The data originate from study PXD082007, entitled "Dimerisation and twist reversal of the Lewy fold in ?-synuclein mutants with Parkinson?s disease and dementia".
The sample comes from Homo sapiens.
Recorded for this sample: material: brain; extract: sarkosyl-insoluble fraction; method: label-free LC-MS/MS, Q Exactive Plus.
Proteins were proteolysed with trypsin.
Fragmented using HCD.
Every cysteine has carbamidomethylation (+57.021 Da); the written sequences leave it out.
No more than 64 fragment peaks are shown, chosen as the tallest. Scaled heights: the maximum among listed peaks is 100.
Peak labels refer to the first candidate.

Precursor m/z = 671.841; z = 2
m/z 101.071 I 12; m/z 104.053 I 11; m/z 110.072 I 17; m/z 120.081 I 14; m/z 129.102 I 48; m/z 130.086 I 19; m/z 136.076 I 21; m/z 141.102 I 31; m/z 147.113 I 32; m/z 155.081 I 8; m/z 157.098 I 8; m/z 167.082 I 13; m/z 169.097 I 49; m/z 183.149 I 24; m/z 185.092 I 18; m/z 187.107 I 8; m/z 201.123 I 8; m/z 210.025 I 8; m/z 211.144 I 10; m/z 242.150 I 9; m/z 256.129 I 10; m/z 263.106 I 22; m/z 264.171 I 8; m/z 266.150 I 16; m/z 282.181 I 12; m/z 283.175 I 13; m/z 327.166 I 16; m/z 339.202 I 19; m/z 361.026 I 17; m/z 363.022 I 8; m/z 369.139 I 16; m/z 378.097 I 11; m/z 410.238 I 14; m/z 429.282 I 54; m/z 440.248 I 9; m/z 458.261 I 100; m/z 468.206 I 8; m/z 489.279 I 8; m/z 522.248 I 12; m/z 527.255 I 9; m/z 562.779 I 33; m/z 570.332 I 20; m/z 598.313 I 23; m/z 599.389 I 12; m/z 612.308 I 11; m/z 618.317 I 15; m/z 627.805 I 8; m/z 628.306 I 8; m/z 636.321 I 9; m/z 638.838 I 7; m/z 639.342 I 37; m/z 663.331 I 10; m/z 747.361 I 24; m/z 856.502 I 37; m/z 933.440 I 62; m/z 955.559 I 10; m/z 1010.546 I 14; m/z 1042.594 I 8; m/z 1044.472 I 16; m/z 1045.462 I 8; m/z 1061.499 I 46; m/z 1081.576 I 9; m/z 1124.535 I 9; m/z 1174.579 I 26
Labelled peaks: 489.28 (y4); 618.32 (y5); 747.36 (y6); 933.44 (y7); 1061.50 (y8); 1174.58 (y9); 636.32 (y10 2+); 169.10 (b2); 282.18 (b3); 410.24 (b4); 1124.54 (b9); 562.78 (b9 2+); 612.31 (b10 2+); 201.12 (y2-H2O); 1044.47 (y8-NH3); 522.25 (y8-H2O 2+); 627.81 (y10-NH3 2+); 264.17 (b3-H2O); 141.10 (a2); 663.33 (parent-NH3 2+); 339.20 (int(PIQ)); 101.07 (imm. Q); 628.31 (y10-NH3 2+ 13C)
Sequence: APIQWEERNVT - 0.99
Modifications: none | Formula: C59H91N17O19 | Monoisotopic mass: 1341.6677 Da | Protein: Isocitrate dehydrogenase [NAD] subunit alpha, mitochondrial (IDH3A, P50213) | Position in protein: 59-69 | Organism: Homo sapiens | Termini: one end was not made by the enzyme | Stretches of unproven order: R8-N9